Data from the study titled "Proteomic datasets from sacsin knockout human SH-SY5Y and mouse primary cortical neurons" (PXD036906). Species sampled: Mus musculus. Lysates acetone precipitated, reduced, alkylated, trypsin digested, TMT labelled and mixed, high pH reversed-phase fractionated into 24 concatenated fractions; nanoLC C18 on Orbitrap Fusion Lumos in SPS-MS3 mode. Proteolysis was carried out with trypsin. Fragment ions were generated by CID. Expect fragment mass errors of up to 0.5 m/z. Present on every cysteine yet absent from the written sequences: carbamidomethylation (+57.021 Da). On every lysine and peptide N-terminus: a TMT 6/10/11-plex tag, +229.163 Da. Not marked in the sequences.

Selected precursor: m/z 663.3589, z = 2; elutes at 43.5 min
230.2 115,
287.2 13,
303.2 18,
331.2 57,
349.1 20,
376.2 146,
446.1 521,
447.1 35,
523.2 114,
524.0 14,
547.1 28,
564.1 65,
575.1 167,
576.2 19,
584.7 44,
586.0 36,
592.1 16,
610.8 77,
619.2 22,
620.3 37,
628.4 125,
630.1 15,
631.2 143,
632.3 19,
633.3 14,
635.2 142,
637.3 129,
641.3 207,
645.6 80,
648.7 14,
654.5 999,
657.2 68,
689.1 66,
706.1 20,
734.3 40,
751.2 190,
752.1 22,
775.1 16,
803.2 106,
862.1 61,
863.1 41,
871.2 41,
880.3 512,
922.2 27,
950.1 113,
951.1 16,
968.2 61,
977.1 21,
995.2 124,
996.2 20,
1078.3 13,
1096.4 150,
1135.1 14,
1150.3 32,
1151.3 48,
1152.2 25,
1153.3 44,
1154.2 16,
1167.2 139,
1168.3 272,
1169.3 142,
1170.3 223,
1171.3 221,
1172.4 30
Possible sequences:
- TDENNFK | high
Modifications: only the fixed ones
Formula: C52[13C]8H94N12[15N]2O19
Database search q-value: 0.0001
Measured neutral mass: 1324.703 Da
Order not shown by the fragments: none
Annotation:
230.2 115 ?,
287.2 13 ?,
303.2 18 ?,
331.2 57 b1,
349.1 20 ?,
376.2 146 y1,
446.1 521 b2,
447.1 35 b2 isotope,
523.2 114 y2,
524.0 14 y2 isotope,
547.1 28 a3,
564.1 65 ?,
575.1 167 b3,
576.2 19 b3 isotope,
584.7 44 ?,
586.0 36 ?,
592.1 16 ?,
610.8 77 ?,
619.2 22 y3-H2O,
620.3 37 y3-NH3,
628.4 125 ?,
630.1 15 ?,
631.2 143 ?,
632.3 19 ?,
633.3 14 ?,
635.2 142 ?,
637.3 129 y3,
641.3 207 ?,
645.6 80 ?,
648.7 14 ?,
654.5 999 parent-H2O++,
657.2 68 ?,
689.1 66 b4,
706.1 20 ?,
734.3 40 y4-NH3,
751.2 190 y4,
752.1 22 y4 isotope,
775.1 16 ?,
803.2 106 b5,
862.1 61 ?,
863.1 41 ?,
871.2 41 ?,
880.3 512 y5,
922.2 27 ?,
950.1 113 ?,
951.1 16 ?,
968.2 61 ?,
977.1 21 ?,
995.2 124 y6,
996.2 20 y6 isotope,
1078.3 13 ?,
1096.4 150 ?,
1135.1 14 ?,
1150.3 32 ?,
1151.3 48 ?,
1152.2 25 ?,
1153.3 44 ?,
1154.2 16 ?,
1167.2 139 ?,
1168.3 272 ?,
1169.3 142 ?,
1170.3 223 ?,
1171.3 221 ?,
1172.4 30 ?